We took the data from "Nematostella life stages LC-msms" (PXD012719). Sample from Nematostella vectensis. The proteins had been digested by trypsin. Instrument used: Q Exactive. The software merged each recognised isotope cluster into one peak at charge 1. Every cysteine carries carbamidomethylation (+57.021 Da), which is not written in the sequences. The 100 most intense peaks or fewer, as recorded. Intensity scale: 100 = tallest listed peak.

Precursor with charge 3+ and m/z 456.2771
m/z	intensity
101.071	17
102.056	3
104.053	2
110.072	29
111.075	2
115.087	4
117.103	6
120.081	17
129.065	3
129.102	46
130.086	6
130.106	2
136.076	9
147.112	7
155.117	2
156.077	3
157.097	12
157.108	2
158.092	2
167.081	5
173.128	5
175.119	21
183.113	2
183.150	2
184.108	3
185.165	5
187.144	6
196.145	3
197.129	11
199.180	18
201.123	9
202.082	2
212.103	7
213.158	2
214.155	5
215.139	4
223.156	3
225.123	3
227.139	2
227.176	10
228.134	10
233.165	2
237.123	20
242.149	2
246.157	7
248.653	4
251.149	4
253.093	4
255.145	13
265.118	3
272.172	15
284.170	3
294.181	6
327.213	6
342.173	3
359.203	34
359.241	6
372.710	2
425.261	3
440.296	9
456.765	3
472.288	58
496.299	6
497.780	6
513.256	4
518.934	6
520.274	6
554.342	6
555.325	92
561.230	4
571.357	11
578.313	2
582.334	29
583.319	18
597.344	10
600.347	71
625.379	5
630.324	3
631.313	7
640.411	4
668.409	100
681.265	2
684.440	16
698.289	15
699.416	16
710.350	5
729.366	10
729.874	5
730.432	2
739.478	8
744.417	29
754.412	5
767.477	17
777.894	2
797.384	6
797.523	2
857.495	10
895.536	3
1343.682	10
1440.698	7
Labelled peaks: 175.119 y_1 +R, 272.172 y_2 +P, 359.203 y_3 +S, 472.288 y_4 +I, 600.347 y_5 +Q, 699.416 y_6 +V, 327.213 b_3 +RGI, 440.296 b_4 +L, 555.325 b_5 +N[Deamidated], 668.409 b_6 +L, 767.477 b_7 +V, 895.536 b_8 +Q, 157.108 y_1-H2O, 158.092 y_1-NH3, 255.145 y_2-NH3, 342.173 y_3-NH3, 228.134 y_4-NH3 2+, 582.334 y_5-H2O, 583.319 y_5-NH3, 597.344 y_11-NH3 2+, 496.299 b_9-NH3 2+, 640.411 a_6, 739.478 a_7, 173.128 internal-IS-CO, 183.113 internal-IS-H2O, 185.165 internal-LV-CO, 199.180 internal-IL-CO, 201.123 internal-IS, 213.158 internal-LV, 214.155 internal-QI-CO, 227.176 internal-IL, 242.149 internal-QI, 101.071 immonium Q
Putative peptide: RGILN[Deamidated]LVQISPR
Match probability: 0.99
Modified residues: deamidation on N5; Elemental formula: C60H107N19O17; Share of listed intensity explained: 58%; Cleavages seen: 9 of 11; Neutral mass: 1365.809 Da